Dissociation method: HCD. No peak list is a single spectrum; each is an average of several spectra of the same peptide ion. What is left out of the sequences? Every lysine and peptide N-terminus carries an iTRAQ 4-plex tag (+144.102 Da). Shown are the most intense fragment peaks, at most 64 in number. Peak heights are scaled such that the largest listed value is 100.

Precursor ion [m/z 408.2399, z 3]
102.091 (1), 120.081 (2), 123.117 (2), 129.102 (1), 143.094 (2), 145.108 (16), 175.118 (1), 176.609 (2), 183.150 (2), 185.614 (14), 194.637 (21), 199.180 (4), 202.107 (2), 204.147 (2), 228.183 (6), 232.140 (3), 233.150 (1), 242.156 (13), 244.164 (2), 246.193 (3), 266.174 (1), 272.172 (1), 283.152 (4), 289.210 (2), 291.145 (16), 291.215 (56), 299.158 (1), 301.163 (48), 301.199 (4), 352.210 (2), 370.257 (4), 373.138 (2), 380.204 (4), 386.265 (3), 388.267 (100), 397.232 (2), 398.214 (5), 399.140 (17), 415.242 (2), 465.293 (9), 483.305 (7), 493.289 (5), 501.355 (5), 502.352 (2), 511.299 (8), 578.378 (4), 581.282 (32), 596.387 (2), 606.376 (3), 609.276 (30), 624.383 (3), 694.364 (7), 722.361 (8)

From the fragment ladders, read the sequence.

Precursor m/z 408.2399, charge 3+, neutral mass 1221.698 Da.

We read the y series from the C-terminus, starting from water plus a proton (19.018):
y1 291.215: +272.197 = K(+144.10)
y2 388.267: +97.052 = P
y3 501.355: +113.088 = L/I
From the last y ion to the intact peptide (MH+): 721.35 = residues not identified by this step

b fragments, read from the N-terminus, starting with one proton (1.007):
b1 232.140: +231.133 = S with the terminal +144.10
b2 399.140: +167.000 = S(+79.97)
b4 609.276: +210.136 = a gap consistent with L/I + P
b5 722.361: +113.085 = L/I
Step from the last b ion to MH+ less water: 482.33 = residues not identified by this step

Sequence with mass gaps: SS(+79.97)<210.136>LLPK. L = Leu or Ile.

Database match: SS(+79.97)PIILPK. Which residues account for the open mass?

The gap of 210.136 is PI, calculated 210.137.
Calculated mass 1221.698 Da; observed 1221.698 Da.

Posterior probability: 98%
Labelled peaks: cleaved tag at 145.108, y(2)^2 at 194.637, a(1) at 204.147, b(1) at 232.140, y(1) at 291.215, b(2)-98 at 301.163, y(2)-18 at 370.257, y(2) at 388.267, b(3)-98 at 398.214, b(2) at 399.140, y(3) at 501.355, y(3) isotope at 502.352, b(4)-98 at 511.299, a(4) at 581.282, b(4) at 609.276, b(5)-98 at 624.383, a(5) at 694.364, b(5) at 722.361